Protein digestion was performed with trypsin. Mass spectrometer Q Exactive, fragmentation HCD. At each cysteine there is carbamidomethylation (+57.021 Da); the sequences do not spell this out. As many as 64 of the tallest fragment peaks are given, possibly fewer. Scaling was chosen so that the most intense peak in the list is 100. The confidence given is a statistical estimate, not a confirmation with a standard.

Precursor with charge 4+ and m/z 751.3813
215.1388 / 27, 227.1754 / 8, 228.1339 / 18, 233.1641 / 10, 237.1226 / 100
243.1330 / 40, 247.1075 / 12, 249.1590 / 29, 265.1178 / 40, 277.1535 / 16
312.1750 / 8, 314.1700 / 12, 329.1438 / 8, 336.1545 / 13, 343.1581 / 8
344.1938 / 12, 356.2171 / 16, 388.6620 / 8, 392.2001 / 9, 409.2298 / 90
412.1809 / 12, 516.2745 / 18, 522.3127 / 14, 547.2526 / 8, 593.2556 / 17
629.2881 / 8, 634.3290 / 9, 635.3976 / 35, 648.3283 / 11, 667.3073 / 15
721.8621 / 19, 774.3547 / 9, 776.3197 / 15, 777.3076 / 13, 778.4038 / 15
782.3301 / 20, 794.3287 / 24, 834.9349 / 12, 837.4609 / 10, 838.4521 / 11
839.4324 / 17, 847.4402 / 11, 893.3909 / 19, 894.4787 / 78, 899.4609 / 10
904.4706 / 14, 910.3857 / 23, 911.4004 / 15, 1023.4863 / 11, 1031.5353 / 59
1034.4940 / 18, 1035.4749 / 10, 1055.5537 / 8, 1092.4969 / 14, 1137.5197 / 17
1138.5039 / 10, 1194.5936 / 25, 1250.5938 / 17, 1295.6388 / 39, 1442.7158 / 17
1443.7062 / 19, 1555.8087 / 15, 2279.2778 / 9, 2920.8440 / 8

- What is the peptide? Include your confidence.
  TYAQESNVQALEILFTYHGSDLLPHR (0.99)

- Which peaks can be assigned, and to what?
  312.1750 → y(2)
409.2298 → y(3)
522.3127 → y(4)
635.3976 → y(5)
837.4609 → y(7)
894.4787 → y(8)
1031.5353 → y(9)
516.2745 → y(9)++
1194.5936 → y(10)
1295.6388 → y(11)
648.3283 → y(11)++
1442.7158 → y(12)
721.8621 → y(12)++
1555.8087 → y(13)
778.4038 → y(13)++
834.9349 → y(14)++
899.4609 → y(15)++
1055.5537 → y(18)++
265.1178 → b(2)
336.1545 → b(3)
593.2556 → b(5)
794.3287 → b(7)
893.3909 → b(8)
1092.4969 → b(10)
392.2001 → y(3)-NH3
247.1075 → b(2)-H2O
776.3197 → b(7)-H2O
777.3076 → b(7)-NH3
237.1226 → a(2)
215.1388 → internal LE-CO
227.1754 → internal IL
228.1339 → internal VQ
243.1330 → internal LE
314.1700 → internal ALE
329.1438 → internal AQE
356.2171 → internal LEI